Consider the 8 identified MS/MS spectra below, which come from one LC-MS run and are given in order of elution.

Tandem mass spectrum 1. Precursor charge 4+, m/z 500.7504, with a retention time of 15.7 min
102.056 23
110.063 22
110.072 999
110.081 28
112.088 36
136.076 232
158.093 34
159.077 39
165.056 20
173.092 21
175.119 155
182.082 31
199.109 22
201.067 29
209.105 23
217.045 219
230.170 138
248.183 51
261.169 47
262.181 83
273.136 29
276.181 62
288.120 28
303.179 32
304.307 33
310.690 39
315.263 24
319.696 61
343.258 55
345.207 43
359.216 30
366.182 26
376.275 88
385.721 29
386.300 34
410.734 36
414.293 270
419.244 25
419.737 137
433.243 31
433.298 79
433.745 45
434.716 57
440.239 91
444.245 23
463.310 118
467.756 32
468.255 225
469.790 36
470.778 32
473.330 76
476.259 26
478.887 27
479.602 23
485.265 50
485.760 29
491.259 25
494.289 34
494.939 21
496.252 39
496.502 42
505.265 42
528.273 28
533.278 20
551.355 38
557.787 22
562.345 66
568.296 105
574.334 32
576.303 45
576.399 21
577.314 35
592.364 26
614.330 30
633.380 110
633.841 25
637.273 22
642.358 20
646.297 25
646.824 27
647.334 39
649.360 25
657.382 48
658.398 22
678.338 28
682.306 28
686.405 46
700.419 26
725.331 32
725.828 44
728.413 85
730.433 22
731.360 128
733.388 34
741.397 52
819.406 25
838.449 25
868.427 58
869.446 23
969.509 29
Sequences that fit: {"[TMT6plex]-LAHSAEMYHYQHQR": 0.99}
Calculated monoisotopic mass: 1998.9686 Da
Intensity explained: 54%
Bonds covered: 13 of 13
Taxon: Rattus norvegicus
Residues whose order the peaks leave open: none
Assigned peaks:
y1: 175.12
y2: 303.18
y3: 440.24
y4: 568.30
y5: 731.36
y5(2+): 366.18
y6: 868.43
y6(2+): 434.72
y9(2+): 646.30
y11(2+): 725.33
b1: 343.26
b2: 414.29
b3: 551.36
b3(2+): 276.18
b4(2+): 319.70
b6(2+): 419.74
b7: 969.51
b7(2+): 485.27
y1-17: 158.09
y9-18(2+): 637.27
b4-18(2+): 310.69
b6-18(2+): 410.73
b7-18(2+): 476.26
b8-18(2+): 557.79
a1: 315.26
a2: 386.30
precursor-18(4+): 496.25
precursor-17(4+): 496.50
SA internal: 159.08
AH internal: 209.11
SAE internal: 288.12
imm. E: 102.06
imm. H: 110.07
imm. R-17: 112.09
imm. Y: 136.08
tag ion: 230.17
y11(2+) 13C: 725.83

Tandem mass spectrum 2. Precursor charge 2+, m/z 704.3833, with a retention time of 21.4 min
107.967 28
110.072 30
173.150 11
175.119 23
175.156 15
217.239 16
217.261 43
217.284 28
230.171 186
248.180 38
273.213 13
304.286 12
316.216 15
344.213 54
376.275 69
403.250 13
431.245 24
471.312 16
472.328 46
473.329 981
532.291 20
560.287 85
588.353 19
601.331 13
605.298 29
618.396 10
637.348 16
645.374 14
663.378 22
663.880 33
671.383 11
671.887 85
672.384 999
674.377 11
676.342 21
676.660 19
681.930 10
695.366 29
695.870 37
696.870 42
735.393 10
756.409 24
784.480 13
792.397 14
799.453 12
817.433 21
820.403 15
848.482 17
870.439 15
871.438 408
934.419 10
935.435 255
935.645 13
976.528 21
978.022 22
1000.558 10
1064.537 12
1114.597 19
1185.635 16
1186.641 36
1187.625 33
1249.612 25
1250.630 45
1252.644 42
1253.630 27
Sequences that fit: {"[TMT6plex]-NSELM[Oxidation]DPK[TMT6plex]": 0.99}
Calculated monoisotopic mass: 1406.7481 Da
Intensity explained: 76%
Bonds covered: 7 of 7
Taxon: Rattus norvegicus
Residues whose order the peaks leave open: none
Assigned peaks:
y1: 376.28
y2: 473.33
y3: 588.35
y4: 735.39
y5: 848.48
y7: 1064.54
b1: 344.21
b2: 431.25
b3: 560.29
b5: 820.40
b6: 935.44
y5-64: 784.48
b5-64: 756.41
b6-64: 871.44
a1: 316.22
a2: 403.25
a3: 532.29
precursor-64(2+): 672.38
precursor-18(2+): 695.37
precursor-17(2+): 695.87
tag ion: 230.17

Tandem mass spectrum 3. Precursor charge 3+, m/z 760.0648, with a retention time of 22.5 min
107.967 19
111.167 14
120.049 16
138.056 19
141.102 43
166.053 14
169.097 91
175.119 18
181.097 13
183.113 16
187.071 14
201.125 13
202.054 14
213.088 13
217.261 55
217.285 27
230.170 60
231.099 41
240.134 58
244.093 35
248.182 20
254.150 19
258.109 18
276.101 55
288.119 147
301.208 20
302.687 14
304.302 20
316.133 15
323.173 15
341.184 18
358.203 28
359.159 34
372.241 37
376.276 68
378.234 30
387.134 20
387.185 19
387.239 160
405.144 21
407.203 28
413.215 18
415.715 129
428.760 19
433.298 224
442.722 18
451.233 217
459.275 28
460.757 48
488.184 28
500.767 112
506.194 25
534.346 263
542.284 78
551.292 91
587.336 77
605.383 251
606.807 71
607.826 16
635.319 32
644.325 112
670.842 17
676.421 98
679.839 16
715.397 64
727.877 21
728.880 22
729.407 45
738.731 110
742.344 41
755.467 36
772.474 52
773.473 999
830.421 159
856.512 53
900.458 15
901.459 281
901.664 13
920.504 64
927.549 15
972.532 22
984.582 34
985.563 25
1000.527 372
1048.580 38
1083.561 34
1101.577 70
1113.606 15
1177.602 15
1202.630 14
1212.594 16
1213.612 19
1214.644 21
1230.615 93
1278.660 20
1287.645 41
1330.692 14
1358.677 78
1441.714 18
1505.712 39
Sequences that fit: {"[TMT6plex]-AASQQDAVTEGAM[Oxidation]PAATGK[TMT6plex]": 0.99}
Calculated monoisotopic mass: 2277.1677 Da
Intensity explained: 73%
Bonds covered: 18 of 18
Taxon: Rattus norvegicus
Residues whose order the peaks leave open: none
Assigned peaks:
y1: 376.28
y2: 433.30
y3: 534.35
y4: 605.38
y5: 676.42
y6: 773.47
y6(2+): 387.24
y7: 920.50
y7(2+): 460.76
y10: 1177.60
y11: 1278.66
b1: 301.21
b2: 372.24
b3: 459.28
b4: 587.34
b5: 715.40
b6: 830.42
b7: 901.46
b8: 1000.53
b9: 1101.58
b10: 1230.62
b11: 1287.65
b12: 1358.68
b13: 1505.71
y6-18: 755.47
y6-18(2+): 378.23
y7-64: 856.51
y7-64(2+): 428.76
y8-64: 927.55
y10-64: 1113.61
b9-18: 1083.56
b13-64: 1441.71
a8: 972.53
a10: 1202.63
precursor-64(3+): 738.73
PA-28 internal: 141.10
PA internal: 169.10
VT-18 internal: 183.11
DA internal: 187.07
VT internal: 201.13
TE-18 internal: 213.09
TE internal: 231.10
PAA internal: 240.13
QD internal: 244.09
EGA internal: 258.11
GAM[Oxidation] internal: 276.10
TEG internal: 288.12
AM[Oxidation]P internal: 316.13
PAAT internal: 341.18
TEGA internal: 359.16
DAVT internal: 387.19
EGAM[Oxidation] internal: 405.14
tag ion: 230.17

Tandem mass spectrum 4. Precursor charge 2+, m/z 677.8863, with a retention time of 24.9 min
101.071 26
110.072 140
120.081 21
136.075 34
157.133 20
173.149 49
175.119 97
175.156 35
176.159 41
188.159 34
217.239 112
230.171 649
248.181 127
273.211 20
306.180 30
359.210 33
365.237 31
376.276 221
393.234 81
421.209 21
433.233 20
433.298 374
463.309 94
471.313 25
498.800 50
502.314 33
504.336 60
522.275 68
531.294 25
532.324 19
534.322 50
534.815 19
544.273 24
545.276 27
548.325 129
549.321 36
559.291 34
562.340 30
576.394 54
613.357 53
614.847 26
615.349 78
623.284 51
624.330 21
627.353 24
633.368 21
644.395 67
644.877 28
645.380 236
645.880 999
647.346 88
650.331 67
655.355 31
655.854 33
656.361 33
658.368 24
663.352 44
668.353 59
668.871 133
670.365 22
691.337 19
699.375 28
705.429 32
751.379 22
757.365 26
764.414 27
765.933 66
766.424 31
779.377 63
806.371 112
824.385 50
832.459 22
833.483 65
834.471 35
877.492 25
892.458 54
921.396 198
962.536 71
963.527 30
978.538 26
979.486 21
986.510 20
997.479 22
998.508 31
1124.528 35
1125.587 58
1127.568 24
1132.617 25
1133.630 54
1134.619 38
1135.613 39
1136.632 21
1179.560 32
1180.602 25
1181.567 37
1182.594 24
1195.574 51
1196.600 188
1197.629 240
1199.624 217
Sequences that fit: {"[TMT6plex]-YEQEISK[TMT6plex]": 0.90}
Calculated monoisotopic mass: 1353.7546 Da
Intensity explained: 24%
Bonds covered: 6 of 6
Residues whose order the peaks leave open: none
Assigned peaks:
y1: 376.28
y2: 463.31
y3: 576.39
y4: 705.43
y5: 833.48
y6: 962.54
b1: 393.23
b2: 522.28
b3: 650.33
b4: 779.38
b5: 892.46
b6: 979.49
a1: 365.24
a4: 751.38
precursor-18(2+): 668.87
imm. Q: 101.07
imm. Y: 136.08
tag ion: 230.17

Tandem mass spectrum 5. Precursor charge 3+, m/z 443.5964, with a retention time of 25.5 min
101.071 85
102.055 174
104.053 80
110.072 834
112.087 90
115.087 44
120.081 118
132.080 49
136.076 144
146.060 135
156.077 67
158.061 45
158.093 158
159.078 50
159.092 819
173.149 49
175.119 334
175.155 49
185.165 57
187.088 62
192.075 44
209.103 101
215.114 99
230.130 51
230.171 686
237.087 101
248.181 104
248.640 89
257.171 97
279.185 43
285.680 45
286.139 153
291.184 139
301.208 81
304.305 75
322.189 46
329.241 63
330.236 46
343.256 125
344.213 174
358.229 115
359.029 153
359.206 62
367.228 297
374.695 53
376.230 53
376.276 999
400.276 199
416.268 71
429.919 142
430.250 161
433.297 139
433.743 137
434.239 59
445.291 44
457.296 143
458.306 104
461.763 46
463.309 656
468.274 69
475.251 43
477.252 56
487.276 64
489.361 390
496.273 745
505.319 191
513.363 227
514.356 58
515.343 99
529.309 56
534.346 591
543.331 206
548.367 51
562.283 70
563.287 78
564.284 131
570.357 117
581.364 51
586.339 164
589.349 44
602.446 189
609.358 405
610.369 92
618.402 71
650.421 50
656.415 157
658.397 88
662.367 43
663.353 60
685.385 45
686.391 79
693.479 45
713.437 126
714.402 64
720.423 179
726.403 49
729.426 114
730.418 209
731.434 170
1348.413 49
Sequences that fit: {"[TMT6plex]-HEIWASK[TMT6plex]": 0.99}
Calculated monoisotopic mass: 1327.7654 Da
Intensity explained: 45%
Bonds covered: 6 of 6
Residues whose order the peaks leave open: none
Assigned peaks:
y1: 376.28
y2: 463.31
y3: 534.35
y4: 720.42
b1: 367.23
b2: 496.27
b2(2+): 248.64
b3: 609.36
b5(2+): 433.74
b6(2+): 477.25
a2: 468.27
a3: 581.36
imm. E: 102.06
imm. H: 110.07
imm. W: 159.09
tag ion: 230.17

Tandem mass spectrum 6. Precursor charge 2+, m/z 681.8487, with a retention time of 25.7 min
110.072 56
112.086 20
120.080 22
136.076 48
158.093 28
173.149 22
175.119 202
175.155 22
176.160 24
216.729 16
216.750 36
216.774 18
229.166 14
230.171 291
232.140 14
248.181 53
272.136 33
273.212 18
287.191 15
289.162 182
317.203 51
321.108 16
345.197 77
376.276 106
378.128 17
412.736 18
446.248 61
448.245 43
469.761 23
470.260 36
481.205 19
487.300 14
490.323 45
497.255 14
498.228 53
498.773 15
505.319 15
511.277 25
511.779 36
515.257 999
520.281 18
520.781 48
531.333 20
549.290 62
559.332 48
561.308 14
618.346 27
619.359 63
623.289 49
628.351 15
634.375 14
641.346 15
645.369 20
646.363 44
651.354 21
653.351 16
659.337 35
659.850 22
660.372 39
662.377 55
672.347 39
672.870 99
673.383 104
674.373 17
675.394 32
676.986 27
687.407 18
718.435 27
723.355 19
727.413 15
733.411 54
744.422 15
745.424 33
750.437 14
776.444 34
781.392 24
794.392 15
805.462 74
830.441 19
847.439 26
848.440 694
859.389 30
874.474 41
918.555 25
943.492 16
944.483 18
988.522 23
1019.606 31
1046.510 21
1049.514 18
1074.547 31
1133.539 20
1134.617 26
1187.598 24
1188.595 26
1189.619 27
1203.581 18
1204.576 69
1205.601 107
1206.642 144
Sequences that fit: {"[TMT6plex]-SMTLADPENR": 0.99}
Calculated monoisotopic mass: 1361.6812 Da
Intensity explained: 52%
Bonds covered: 8 of 9
Taxon: Rattus norvegicus
Residues whose order the peaks leave open: P7-E8
Assigned peaks:
y1: 175.12
y2: 289.16
y4: 515.26
y9: 1046.51
b1: 317.20
b2: 448.25
b3: 549.29
b4: 662.38
b5: 733.41
b6: 848.44
b8: 1074.55
b9: 1188.60
y1-17: 158.09
y2-17: 272.14
y4-18: 497.26
y4-17: 498.23
b6-18: 830.44
imm. R-17: 112.09
tag ion: 230.17
Looks chimeric with: [TMT6plex]-DTISVENK[TMT6plex] (2+), giving y1 376.28, b2 446.25, y2 490.32, b3 559.33, y3 619.36, b4 646.36, y4 718.44, y5 805.46, b6 874.47, b7 988.52

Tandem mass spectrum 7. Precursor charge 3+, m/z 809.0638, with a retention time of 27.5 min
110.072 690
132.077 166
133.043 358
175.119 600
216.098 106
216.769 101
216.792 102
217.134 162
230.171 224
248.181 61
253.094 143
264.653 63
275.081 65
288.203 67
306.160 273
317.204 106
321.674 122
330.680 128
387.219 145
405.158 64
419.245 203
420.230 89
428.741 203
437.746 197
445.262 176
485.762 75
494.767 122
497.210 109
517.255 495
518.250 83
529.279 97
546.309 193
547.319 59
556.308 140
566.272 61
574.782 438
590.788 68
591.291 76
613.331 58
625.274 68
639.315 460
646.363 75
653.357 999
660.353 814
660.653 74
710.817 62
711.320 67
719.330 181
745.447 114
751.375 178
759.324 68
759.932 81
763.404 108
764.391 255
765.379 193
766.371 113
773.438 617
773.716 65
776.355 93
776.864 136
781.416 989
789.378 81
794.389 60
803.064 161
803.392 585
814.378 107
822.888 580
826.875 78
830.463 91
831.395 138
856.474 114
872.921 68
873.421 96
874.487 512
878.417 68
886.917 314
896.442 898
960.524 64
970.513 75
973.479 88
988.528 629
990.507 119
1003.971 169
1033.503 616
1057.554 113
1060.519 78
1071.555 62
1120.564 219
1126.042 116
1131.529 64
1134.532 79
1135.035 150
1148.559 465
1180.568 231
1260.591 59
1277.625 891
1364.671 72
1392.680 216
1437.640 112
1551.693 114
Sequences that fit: {"[TMT6plex]-SQTNLTNC[Carbamidomethyl]PFHDQPHLMR": 0.99}
Calculated monoisotopic mass: 2424.1630 Da
Intensity explained: 77%
Bonds covered: 17 of 17
Taxon: Rattus norvegicus
Residues whose order the peaks leave open: none
Assigned peaks:
y1: 175.12
y2: 306.16
y3: 419.25
y4: 556.31
y5: 653.36
y6: 781.42
y7: 896.44
y8: 1033.50
y8(2+): 517.26
y9: 1180.57
y9(2+): 590.79
y10: 1277.63
y10(2+): 639.32
y11(2+): 719.33
y12: 1551.69
y12(2+): 776.36
y13(2+): 826.88
b1: 317.20
b2: 445.26
b3: 546.31
b4: 660.35
b5: 773.44
b6: 874.49
b7: 988.53
b8: 1148.56
b10: 1392.68
b11(2+): 765.38
b12(2+): 822.89
b13(2+): 886.92
b15(2+): 1003.97
b16(2+): 1060.52
b17(2+): 1126.04
y6-17: 764.39
y10-17: 1260.59
y11-17(2+): 710.82
b3-17: 529.28
b6-18: 856.47
b7-18: 970.51
b8-17: 1131.53
b12-17(2+): 814.38
a5: 745.45
a8: 1120.56
precursor-18(3+): 803.06
precursor-17(3+): 803.39
TN internal: 216.10
HD internal: 253.09
NC[Carbamidomethyl] internal: 275.08
C[Carbamidomethyl]PF internal: 405.16
PFHDQ internal: 625.27
imm. H: 110.07
imm. C(cam): 133.04
tag ion: 230.17
y9(2+) 13C: 591.29
y11-17(2+) 13C: 711.32

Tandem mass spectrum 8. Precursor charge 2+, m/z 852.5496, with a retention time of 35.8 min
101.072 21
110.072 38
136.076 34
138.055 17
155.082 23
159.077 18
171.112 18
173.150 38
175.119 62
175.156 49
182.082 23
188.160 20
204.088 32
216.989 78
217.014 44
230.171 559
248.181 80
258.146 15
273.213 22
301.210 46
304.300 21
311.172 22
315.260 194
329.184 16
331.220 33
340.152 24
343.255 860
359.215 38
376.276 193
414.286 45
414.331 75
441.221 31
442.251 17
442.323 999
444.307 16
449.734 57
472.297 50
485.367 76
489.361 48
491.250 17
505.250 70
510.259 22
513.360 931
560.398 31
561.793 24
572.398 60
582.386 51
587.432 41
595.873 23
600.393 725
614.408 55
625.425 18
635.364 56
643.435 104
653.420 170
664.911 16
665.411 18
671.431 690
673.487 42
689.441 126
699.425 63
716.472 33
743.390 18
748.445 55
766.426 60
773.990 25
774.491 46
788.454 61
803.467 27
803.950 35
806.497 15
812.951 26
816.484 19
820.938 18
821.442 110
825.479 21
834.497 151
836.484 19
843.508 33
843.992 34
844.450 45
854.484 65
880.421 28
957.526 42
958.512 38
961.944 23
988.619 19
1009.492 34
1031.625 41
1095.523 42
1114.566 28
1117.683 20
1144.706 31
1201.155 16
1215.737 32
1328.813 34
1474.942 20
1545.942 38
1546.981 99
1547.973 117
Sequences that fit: {"[TMT6plex]-K[TMT6plex]ESVELALK[TMT6plex]": 0.90}
Calculated monoisotopic mass: 1703.0802 Da
Intensity explained: 13%
Bonds covered: 6 of 8
Taxon: Rattus norvegicus
Residues whose order the peaks leave open: S3-E5
Assigned peaks:
y1: 376.28
y2: 489.36
y3: 560.40
y4: 673.49
y7: 988.62
y8: 1117.68
b1: 587.43
b2: 716.47
b5: 1031.63
b6: 1144.71
b7: 1215.74
b8: 1328.81
b8(2+): 664.91
tag ion: 230.17
b8(2+) 13C: 665.41

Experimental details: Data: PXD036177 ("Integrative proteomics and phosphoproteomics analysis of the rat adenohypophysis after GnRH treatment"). The sample is from Rattus norvegicus. Sample conditions: material: adenohypophysis; multiplexed conditions: negative control and GnRH (gonadorelin) treated. enzyme=trypsin. How were the spectra acquired? On Q Exactive HF, using HCD.